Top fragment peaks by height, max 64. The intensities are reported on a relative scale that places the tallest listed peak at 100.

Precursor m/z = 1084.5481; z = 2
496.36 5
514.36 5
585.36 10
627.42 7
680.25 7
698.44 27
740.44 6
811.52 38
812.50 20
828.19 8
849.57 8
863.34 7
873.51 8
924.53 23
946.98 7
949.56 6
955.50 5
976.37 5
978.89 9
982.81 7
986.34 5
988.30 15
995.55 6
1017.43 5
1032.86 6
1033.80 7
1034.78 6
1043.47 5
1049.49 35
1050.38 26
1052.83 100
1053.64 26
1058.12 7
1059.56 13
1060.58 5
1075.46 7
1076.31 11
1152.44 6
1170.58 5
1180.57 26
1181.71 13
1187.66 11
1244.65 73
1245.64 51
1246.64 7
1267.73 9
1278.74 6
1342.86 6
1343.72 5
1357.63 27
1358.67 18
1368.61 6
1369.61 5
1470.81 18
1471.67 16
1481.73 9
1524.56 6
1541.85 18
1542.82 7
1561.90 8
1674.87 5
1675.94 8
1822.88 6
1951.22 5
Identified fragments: 1244.65 y11, 1245.64 y11+i, 811.52 b8, 1049.49 y19²⁺, 1357.63 y12, 698.44 b7, 1180.57 b12, 924.53 b9, 812.50 b8+i, 1541.85 y14, 1470.81 y13, 1358.67 y12+i, 1471.67 y13+i, 1059.56 y9, 1181.71 b12+i, 1187.66 y10, 585.36 y10-H2O²⁺, 1267.73 a13, 1561.90 b15, 873.51 y7, 828.19 y15²⁺, 1542.82 y14+i, 627.42 b6, 1278.74 b13-NH3, 514.36 b5, 1060.58 y9+i, 1170.58 y10-NH3, 1674.87 b16, 496.36 b5-H2O
Candidate peptides:
* AIEEAIALIGQADEHLM[Oxidation]EAK [high, 99%]
Mods: oxidation on M17; Cleavages seen: 12 of 19; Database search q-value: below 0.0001; Measured neutral mass: 2167.082 Da; Order not shown by the fragments: I2-A5, E14-H15, M17-K20

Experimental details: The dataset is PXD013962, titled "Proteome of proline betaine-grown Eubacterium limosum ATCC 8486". The analysed material came from Eubacterium limosum. Conditions of this sample: strain: ATCC 8486; material: cells; medium: defined medium with 50 mM proline betaine; treatment: growth substrate proline betaine. The peptides result from digestion with trypsin. Acquisition was done on Orbitrap Fusion. Fragments were measured at unit resolution, so match them within 0.5 m/z.